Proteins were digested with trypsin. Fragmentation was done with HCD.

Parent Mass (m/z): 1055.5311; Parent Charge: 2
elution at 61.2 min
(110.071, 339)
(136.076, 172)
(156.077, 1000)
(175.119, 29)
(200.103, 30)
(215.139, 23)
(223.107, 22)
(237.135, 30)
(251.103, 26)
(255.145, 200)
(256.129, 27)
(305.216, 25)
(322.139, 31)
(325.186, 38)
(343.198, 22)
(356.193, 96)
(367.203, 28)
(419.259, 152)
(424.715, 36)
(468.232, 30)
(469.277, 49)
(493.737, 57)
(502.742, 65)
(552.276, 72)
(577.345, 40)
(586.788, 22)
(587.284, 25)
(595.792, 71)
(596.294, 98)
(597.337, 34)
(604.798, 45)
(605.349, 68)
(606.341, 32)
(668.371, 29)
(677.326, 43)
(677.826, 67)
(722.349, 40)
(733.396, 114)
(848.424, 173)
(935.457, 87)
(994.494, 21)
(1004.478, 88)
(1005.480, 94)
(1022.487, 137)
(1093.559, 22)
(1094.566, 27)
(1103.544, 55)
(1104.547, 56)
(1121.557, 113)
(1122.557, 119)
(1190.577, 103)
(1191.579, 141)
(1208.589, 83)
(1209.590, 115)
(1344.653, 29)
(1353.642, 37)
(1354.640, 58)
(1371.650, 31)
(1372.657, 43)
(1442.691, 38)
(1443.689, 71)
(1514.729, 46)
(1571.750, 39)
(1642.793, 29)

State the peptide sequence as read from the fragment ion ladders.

Since the precursor at m/z 1055.5311 has charge 2+, its neutral mass is 2109.048 Da.

The y series is read from the C-terminus and starts from water plus a proton (19.018):
y1 156.077: +137.059 = H
y2 255.145: +99.068 = V
y3 356.193: +101.048 = T
y4 469.277: +113.084 = L/I
y? 597.337: +128.060 = possibly Q, or A + G (order not shown)
y? 668.371: +71.034 = A
Spacing between the final y ion and MH+: 1441.68 = a stretch of undetermined residues

b ions in order from the N-terminus, measured from a proton (1.007):
b1 419.259: +418.252 = N with the terminal +304.21
b3 733.396: +314.137 = possibly Q + W (order not shown)
b4 848.424: +115.028 = D
b5 935.457: +87.033 = S
b6 1022.487: +87.030 = S
b7 1121.557: +99.070 = V
b8 1208.589: +87.032 = S
b9 1371.650: +163.061 = Y
b10 1442.691: +71.041 = A

Combined: [TMTpro]-N{314.137}DSSVSYAA{128.060}LTVH. These steps give only the mass of each gap. L stands for leucine or isoleucine, which have the same mass.

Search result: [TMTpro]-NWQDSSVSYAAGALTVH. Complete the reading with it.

314.137 = WQ (calculated 314.138)
128.060 = GA (calculated 128.059)
Calculated mass 2109.045 Da; observed 2109.048 Da.

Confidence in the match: confident, 99%
Peaks accounted for: [(156.077, "y1"), (255.145, "y2"), (356.193, "y3"), (469.277, "y4"), (597.337, "y6"), (668.371, "y7"), (419.259, "b1"), (733.396, "b3"), (848.424, "b4"), (935.457, "b5"), (1022.487, "b6"), (1121.557, "b7"), (1208.589, "b8"), (1371.650, "b9"), (1442.691, "b10"), (237.135, "y2-H2O"), (1004.478, "b6-H2O"), (1103.544, "b7-H2O"), (1190.577, "b8-H2O"), (1353.642, "b9-H2O"), (577.345, "a2"), (994.494, "a6"), (1093.559, "a7"), (200.103, "int. AAG"), (215.139, "int. LT"), (223.107, "int. SY-CO"), (251.103, "int. SY"), (322.139, "int. SYA"), (343.198, "int. GALT"), (110.071, "imm. H"), (136.076, "imm. Y"), (305.216, "tag ion"), (1005.480, "b6-H2O isotope"), (1094.566, "a7 isotope"), (1104.547, "b7-H2O isotope"), (1122.557, "b7 isotope"), (1191.579, "b8-H2O isotope"), (1209.590, "b8 isotope"), (1354.640, "b9-H2O isotope"), (1372.657, "b9 isotope")]